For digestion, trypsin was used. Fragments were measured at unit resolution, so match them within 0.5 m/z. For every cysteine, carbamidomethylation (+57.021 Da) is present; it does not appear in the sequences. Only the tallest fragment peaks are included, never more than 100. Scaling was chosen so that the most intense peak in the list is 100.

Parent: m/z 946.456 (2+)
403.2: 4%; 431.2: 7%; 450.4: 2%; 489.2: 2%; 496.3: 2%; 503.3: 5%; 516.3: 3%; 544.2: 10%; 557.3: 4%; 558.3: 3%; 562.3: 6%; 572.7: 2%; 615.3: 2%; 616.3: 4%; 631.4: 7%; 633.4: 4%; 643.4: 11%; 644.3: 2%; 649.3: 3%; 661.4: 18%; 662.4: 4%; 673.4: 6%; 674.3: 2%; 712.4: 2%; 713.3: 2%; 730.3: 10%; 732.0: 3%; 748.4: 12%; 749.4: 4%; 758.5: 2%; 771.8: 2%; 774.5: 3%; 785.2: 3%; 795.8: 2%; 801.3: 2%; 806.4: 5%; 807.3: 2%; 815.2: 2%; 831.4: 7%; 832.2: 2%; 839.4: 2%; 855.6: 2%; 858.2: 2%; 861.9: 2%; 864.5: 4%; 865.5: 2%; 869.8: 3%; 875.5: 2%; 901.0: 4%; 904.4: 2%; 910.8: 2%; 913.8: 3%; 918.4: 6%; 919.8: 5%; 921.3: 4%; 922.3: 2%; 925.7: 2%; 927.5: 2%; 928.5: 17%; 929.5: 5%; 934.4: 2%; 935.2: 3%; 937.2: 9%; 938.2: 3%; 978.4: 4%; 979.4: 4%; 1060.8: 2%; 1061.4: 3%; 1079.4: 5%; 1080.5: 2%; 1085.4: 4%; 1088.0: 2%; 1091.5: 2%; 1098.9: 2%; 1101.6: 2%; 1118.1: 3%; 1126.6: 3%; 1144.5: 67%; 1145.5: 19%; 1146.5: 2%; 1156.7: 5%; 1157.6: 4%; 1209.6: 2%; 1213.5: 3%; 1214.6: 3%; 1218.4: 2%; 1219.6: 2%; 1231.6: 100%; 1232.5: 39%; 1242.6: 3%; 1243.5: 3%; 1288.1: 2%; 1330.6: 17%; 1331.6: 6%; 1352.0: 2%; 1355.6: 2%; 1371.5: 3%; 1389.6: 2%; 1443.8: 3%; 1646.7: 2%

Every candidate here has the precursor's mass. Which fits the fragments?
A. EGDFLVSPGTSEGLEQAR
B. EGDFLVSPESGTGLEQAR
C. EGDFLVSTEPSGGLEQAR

Candidate B.

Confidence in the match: 0.99
Fragment annotation: 503.3 y4; 616.3 y5; 673.4 y6; 774.5 y7; 831.4 y8; 918.4 y9; 1144.5 y11; 1231.6 y12; 1330.6 y13; 1443.8 y14; 562.3 b5; 661.4 b6; 748.4 b7; 1061.4 b10; 1219.6 b12; 1389.6 b14; 1646.7 b16; 1126.6 y11-H2O; 1213.5 y12-H2O; 431.2 b4-H2O; 544.2 b5-H2O; 643.4 b6-H2O; 730.3 b7-H2O; 633.4 a6; 937.2 precursor-H2O^2; 644.3 b6-H2O iso1; 662.4 b6 iso1; 674.3 y6 iso1; 749.4 b7 iso1; 832.2 y8 iso1; 1145.5 y11 iso1; 1232.5 y12 iso1; 1331.6 y13 iso1